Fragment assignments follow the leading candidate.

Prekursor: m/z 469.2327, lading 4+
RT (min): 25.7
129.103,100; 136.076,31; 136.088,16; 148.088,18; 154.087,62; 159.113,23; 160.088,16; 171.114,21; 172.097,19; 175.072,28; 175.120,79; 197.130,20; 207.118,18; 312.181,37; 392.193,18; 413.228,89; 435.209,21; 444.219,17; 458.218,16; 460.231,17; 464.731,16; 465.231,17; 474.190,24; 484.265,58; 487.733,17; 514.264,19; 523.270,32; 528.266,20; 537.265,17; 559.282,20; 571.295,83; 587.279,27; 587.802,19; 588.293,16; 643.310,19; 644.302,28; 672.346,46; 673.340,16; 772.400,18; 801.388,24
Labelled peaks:
| m/z | ion |
|---|---|
| 171.114 | internal IG |
| 175.072 | a2+ |
| 175.120 | y1+ |
| 207.118 | y3++ |
| 312.181 | y2+ |
| 392.193 | y7-H2O++ |
| 413.228 | y3+ |
| 435.209 | b12+++ |
| 444.219 | b8++ |
| 464.731 | prec-H2O++++ |
| 474.190 | b4+ |
| 484.265 | y4+ |
| 487.733 | b9++ |
| 528.266 | b10-H2O++ |
| 537.265 | b10++ |
| 559.282 | a5+ |
| 571.295 | y5+ |
| 587.279 | b5+ |
| 643.310 | b12-H2O++ |
| 644.302 | b6+ |
| 672.346 | y6+ |
| 772.400 | b7+ |
| 801.388 | y7+ |
Best match: DSDRIGKDSVETSATHR, probability 0.99
Molecular formula: C74H124N26O31
Error: +4.9 ppm
Protein match: Dystonin (Dst, Q91ZU6)
Protein's organism: Mus musculus
Residues whose order the peaks leave open: D1-R4

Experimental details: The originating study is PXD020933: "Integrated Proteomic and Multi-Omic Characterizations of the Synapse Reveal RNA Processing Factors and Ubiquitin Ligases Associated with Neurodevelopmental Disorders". Species listed for the study: Homo sapiens and Mus musculus. Conditions of this sample: material: cortex; genotype: wild type; treatment: immunoprecipitation with anti-CUL3; time: adult; extract: immunoprecipitate. The digesting enzyme was trypsin. Mass spectrometer: Q Exactive. Fragmentation method: HCD.